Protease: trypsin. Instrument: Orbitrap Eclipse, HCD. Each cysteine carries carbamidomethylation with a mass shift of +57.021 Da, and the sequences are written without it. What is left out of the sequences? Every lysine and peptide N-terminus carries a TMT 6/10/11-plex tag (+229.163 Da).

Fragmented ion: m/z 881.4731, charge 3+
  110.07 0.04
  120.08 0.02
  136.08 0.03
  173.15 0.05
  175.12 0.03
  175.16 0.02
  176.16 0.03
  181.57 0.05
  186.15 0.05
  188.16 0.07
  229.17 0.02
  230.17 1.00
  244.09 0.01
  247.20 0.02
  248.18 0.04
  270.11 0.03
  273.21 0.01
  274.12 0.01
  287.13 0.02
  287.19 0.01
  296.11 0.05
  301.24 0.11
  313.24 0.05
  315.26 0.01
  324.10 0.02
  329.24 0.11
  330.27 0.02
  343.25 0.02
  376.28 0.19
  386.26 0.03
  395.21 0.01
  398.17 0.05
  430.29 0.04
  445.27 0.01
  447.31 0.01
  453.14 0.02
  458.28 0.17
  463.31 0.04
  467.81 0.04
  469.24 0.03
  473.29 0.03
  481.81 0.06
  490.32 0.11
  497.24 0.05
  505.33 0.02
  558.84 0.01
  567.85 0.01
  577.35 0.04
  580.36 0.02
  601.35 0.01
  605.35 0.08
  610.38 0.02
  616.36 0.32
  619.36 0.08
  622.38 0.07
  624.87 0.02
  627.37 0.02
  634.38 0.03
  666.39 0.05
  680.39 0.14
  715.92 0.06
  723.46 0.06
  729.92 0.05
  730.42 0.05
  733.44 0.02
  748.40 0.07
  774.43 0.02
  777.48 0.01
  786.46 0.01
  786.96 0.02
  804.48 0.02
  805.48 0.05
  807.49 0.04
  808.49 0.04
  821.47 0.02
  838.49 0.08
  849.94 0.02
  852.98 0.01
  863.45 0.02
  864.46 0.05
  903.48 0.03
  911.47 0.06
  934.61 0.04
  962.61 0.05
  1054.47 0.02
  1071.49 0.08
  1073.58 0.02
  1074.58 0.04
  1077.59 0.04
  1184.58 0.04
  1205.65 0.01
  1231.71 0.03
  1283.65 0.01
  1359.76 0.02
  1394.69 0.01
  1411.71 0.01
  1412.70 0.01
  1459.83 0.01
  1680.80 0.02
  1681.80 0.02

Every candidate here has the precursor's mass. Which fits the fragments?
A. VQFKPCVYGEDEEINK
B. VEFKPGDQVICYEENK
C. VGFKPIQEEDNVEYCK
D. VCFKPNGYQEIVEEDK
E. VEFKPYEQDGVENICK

B

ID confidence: 99%
Assignments: 120.08 (Imm-F) | 136.08 (Imm-Y) | 230.17 (tag ion) | 270.11 (int. PGD) | 301.24 (a1) | 329.24 (b1) | 376.28 (y1) | 398.17 (int. PGDQ) | 430.29 (a2) | 453.14 (int. CYE) | 458.28 (b2) | 473.29 (y2-NH3) | 481.81 (b4^2) | 490.32 (y2) | 497.24 (int. PGDQV) | 558.84 (b6^2) | 577.35 (a3) | 601.35 (y3-H2O) | 605.35 (b3) | 616.36 (b7^2) | 619.36 (y3) | 627.37 (int. KPGD) | 634.38 (int. EFK) | 680.39 (b8^2) | 729.92 (b9^2) | 730.42 (b9^2 M+1) | 748.40 (y4) | 786.46 (b10^2) | 786.96 (b10^2 M+1) | 911.47 (y5) | 934.61 (a4) | 962.61 (b4) | 1054.47 (y6-NH3) | 1071.49 (y6) | 1184.58 (y7) | 1231.71 (b7) | 1283.65 (y8) | 1359.76 (b8) | 1394.69 (y9-NH3) | 1411.71 (y9) | 1412.70 (y9 M+1) | 1680.80 (y12) | 1681.80 (y12 M+1)